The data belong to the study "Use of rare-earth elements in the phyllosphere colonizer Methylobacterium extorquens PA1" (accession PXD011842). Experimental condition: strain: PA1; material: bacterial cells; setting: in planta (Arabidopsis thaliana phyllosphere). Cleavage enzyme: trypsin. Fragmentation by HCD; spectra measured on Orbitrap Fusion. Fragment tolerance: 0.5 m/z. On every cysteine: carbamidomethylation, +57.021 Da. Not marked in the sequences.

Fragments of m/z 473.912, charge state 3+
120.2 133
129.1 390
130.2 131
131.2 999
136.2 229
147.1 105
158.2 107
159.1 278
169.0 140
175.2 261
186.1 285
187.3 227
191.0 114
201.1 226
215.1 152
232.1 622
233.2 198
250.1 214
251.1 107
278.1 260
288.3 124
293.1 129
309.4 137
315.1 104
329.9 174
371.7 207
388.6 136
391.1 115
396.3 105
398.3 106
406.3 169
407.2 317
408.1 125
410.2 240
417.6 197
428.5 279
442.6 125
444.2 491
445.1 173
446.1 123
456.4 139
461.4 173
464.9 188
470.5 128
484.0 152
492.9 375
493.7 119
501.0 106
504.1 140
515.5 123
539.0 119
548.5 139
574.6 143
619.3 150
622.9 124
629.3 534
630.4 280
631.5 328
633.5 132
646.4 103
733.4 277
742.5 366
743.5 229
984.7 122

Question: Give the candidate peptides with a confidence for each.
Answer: SANYEIIGKPDGR
Probability correct: 99%

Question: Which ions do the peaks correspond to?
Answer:
a2	131.2
Imm-Y	136.2
b2	159.1
y1	175.2
y2-17	215.1
y2	232.1
y6^2	315.1
y7^2	371.7
b7^2	396.3
y8^2	428.5
y4	444.2
y4 iso1	445.1
y9^2	492.9
y10^2	574.6
y6	629.3
y6 iso1	630.4
y11^2	631.5
y7	742.5
y7 iso1	743.5
y9	984.7

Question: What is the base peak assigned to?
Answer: The ion at m/z 131.2 is a2, corresponding to the first 2 residues (SA), charge 1+, minus CO.

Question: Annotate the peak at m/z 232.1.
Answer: It is y2 at m/z 232.1: the last 2 residues (GR), charge 1+.

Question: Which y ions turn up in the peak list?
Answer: y1, y2, y4, y6, y7, y8, y9, y10 and y11.

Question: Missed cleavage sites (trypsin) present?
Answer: It has none.